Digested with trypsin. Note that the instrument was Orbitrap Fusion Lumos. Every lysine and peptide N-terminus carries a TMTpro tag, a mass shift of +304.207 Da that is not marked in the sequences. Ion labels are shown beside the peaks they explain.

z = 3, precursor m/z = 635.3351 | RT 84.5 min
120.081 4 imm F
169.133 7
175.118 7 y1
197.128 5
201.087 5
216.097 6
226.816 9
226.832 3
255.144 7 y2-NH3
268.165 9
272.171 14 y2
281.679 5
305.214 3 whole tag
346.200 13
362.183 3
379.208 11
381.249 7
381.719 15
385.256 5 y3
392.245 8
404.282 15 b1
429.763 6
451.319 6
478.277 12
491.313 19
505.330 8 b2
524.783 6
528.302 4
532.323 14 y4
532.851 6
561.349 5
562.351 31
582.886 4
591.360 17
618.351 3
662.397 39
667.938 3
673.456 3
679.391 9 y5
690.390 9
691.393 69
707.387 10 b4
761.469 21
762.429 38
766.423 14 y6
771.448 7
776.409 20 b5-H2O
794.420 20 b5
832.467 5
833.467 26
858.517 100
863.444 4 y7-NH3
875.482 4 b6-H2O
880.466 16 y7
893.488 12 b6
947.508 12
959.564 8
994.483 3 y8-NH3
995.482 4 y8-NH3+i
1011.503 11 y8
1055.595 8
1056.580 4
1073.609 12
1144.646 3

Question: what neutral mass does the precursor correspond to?
M = (m/z − 1.00728) × 3 = 1902.983 Da.

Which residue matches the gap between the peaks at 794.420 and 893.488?
The gap comes to 99.068. The residue that fits is valine (V), residue mass 99.068.

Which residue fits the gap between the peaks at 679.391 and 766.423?
The gap is 87.032, which matches serine (S), residue mass 87.032.

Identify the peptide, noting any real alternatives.
VTSN[Deamidated]SVMNSFFIPR
How sure: 98%
Lower-ranked matches: none close

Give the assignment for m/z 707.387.
Peak m/z 707.387 -> b4: the first 4 residues (VTSN), charge 1+.

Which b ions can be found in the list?
b1, b2, b4, b5 and b6.

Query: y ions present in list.
y1, y2, y3, y4, y5, y6, y7 and y8.

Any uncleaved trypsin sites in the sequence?
No.